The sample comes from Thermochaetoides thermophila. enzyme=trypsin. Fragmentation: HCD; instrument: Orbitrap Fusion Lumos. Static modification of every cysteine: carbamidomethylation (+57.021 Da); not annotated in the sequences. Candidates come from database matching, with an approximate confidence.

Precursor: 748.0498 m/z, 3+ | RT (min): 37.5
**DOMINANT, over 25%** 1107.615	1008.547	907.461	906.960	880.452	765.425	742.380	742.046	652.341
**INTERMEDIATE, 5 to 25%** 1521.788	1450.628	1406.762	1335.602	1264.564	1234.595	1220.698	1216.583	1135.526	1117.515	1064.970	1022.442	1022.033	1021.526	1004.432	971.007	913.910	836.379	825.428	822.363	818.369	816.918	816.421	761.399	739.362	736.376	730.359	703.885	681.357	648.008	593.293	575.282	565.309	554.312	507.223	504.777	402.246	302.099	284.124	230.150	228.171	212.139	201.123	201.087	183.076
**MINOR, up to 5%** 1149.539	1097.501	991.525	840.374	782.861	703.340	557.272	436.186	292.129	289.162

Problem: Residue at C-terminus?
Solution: Residue: arginine (R).

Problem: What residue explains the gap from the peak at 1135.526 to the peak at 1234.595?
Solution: A residue mass of 99.068, that of valine (V), matches the observed gap of 99.069.

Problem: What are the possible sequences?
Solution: EATKYQDGEIVKDLSYLNR 99%

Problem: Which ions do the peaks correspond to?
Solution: 183.076 is b2-H2O; 201.087 is b2; 201.123 is int. LS; 212.139 is int. TK-H2O; 228.171 is int. VK; 230.150 is int. TK; 284.124 is b3-H2O; 289.162 is y2; 292.129 is int. YQ; 302.099 is int. DGE; 402.246 is y3; 504.777 is y8++; 554.312 is y9++; 565.309 is y4; 575.282 is b5-H2O; 593.293 is b5; 652.341 is y5; 681.357 is y17+++; 703.340 is b6-H2O; 703.885 is y12++; 730.359 is b13-H2O++; 739.362 is b13++; 742.046 is prec-H2O+++; 742.380 is prec-NH3+++; 761.399 is y13++; 765.425 is y6; 816.421 is y14-H2O++; 816.918 is y14-NH3++; 818.369 is b7-H2O; 825.428 is y14++; 836.379 is b7; 880.452 is y7; 906.960 is y15++; 907.461 is y15++ isotope; 971.007 is y16++; 991.525 is y8-NH3; 1004.432 is b9-H2O; 1008.547 is y8; 1021.526 is y17++; 1022.033 is y17++ isotope; 1022.442 is b9; 1107.615 is y9; 1117.515 is b10-H2O; 1135.526 is b10; 1216.583 is b11-H2O; 1220.698 is y10; 1234.595 is b11; 1406.762 is y12; 1521.788 is y13